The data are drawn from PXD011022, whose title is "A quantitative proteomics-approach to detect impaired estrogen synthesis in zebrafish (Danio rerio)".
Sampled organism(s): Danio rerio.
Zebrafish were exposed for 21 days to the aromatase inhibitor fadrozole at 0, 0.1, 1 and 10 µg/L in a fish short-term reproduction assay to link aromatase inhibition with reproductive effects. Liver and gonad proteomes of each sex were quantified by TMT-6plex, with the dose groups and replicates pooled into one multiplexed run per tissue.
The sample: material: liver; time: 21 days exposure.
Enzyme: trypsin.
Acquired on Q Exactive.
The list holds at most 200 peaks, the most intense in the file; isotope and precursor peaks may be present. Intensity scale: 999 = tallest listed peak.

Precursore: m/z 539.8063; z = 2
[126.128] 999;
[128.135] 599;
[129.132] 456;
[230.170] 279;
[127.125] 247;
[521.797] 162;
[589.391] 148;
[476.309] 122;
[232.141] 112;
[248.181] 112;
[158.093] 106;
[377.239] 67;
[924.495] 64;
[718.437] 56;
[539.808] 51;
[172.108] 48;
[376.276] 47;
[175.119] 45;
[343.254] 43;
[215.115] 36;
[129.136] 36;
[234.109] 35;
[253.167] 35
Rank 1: [+229.1629]-FVLEEGR (prob. 99%)
Mods: a TMT 6/10/11-plex tag on the N-terminus
Elemental formula: C46[13C]4H80N11[15N]O14
Protein's organism: Danio rerio
Residues whose order the peaks leave open: none
Labelled peaks: 126.128 = tag reporter, 127.125 = tag reporter, 128.135 = tag reporter, 129.132 = tag reporter, 129.136 = tag reporter, 158.093 = y1-NH3, 175.119 = y1, 215.115 = y2-NH3, 230.170 = tag ion, 232.141 = y2, 377.239 = b1, 476.309 = b2, 539.808 = precursor^2+, 589.391 = b3, 718.437 = b4